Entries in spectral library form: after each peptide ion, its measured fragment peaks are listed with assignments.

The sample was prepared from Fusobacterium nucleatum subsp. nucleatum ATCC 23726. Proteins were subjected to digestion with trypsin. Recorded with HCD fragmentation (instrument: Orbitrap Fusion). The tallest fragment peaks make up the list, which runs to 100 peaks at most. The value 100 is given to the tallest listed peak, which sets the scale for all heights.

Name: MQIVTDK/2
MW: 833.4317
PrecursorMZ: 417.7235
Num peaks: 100
101.0711 6 Q immonium
101.1075 3 K immonium
102.0551 14
104.0530 100 M immonium
106.0489 3
110.0715 3
116.0708 3
120.0809 29
129.0661 12
129.1025 70 y1-18
130.0865 34 y1-17
131.0818 3
136.0759 4
147.1131 57 y1
149.0746 40
155.0817 2
157.1339 15
158.0927 8
159.0768 4
167.0820 3
169.1339 3
173.1287 4 internal VT-28
173.4486 3
173.4580 2
175.1193 25
183.1131 4 internal VT-18
185.0924 2
185.1288 4
185.1653 21 internal IV-28
189.0875 3 internal TD-28
195.0770 3
196.1448 8
197.1289 27
199.0717 3 internal TD-18
200.1400 2
201.1239 9 internal VT
207.1132 5
209.0928 3
212.1398 2
213.0877 3
213.1602 13 internal IV
214.1554 13 internal QI-28
215.1395 10
217.0824 8 internal TD
218.1505 2
220.6350 4
222.1242 3
224.1399 7
225.1239 3
226.0537 4
226.1191 9
230.1505 4
235.1082 3
240.1349 12
241.0828 3
242.1506 8 internal QI
243.0804 15 b2-17
243.1347 5
244.1298 8 y2-18
245.1137 5 y2-17
248.1611 9
255.1459 10
258.1455 3
259.0931 4
260.1070 30 b2
262.1404 48 y2
272.1361 2
272.1726 5
288.2039 3
296.1976 3
298.1406 4 internal VTD-18
316.1511 3 internal VTD
319.1622 4
323.2085 3
324.1928 5
327.1672 5
343.1995 4 y6-18^2
345.1777 9 y3-18
359.1934 4
363.1883 74 y3
366.1415 3
382.1837 3
399.2095 3
400.1944 2
409.2206 8
425.2406 3
440.2625 20
444.2459 8 y4-18
462.2570 33 y4
488.2357 3
508.2894 3
527.2950 9
539.2842 4
575.3408 18 y5
646.3534 2
647.3540 3
674.3635 3
686.3735 11 y6-17
703.3994 4 y6
731.3812 3
Probability: 0.99